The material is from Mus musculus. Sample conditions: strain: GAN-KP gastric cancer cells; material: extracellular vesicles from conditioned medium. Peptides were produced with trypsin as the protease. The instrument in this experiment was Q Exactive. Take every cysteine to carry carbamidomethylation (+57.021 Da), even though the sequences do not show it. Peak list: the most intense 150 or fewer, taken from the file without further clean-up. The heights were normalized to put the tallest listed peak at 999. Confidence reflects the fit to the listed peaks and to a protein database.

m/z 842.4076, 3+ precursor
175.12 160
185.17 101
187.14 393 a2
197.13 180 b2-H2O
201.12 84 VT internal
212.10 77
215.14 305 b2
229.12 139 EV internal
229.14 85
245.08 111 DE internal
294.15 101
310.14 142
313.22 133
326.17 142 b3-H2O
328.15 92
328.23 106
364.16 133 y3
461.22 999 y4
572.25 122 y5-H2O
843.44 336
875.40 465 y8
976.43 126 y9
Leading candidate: LTEVTDLLVDESSFTGEVEPCGK
Estimated confidence: uncertain, 60%
Could also be: anything else [uncertain, 40%]
Observed mass: 2524.201 Da